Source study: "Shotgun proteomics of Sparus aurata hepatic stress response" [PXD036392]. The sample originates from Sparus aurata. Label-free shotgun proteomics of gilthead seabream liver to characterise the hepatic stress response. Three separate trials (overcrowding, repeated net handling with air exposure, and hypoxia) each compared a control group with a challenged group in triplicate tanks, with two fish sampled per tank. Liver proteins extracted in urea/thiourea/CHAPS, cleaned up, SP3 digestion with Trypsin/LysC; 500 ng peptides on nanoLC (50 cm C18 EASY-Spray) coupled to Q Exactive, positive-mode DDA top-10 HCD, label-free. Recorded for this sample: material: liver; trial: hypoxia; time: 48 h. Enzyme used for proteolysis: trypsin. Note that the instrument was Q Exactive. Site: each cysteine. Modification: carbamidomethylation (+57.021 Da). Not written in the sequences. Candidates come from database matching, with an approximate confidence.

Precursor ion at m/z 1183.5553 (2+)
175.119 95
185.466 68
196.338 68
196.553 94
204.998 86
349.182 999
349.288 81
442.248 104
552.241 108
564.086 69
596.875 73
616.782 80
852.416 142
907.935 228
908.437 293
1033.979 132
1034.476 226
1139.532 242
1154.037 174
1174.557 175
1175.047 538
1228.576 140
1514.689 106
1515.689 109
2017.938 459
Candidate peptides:
* LGEHDIYRNEGTEQFIDSSR 0.90
Elemental formula: C100H152N30O37
Calculated mass: 2365.0935 Da
Error: +1.1 ppm
Explained intensity: 79%
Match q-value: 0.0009
Neutral mass: 2365.096 Da
Order not fixed by the main ion series: L1-E3, H4-D5, I6-E10, G11-E13, Q14-D17
Fragment annotation: y1 (175.119); y3 (349.182); y7 (852.416); y10 (1139.532); y15++ (907.935); y17++ (1033.979); b5 (552.241); b13 (1514.689); b17 (2017.938); prec-H2O++ (1174.557); prec-NH3++ (1175.047); y15++ isotope (908.437); y17++ isotope (1034.476); b13 isotope (1515.689)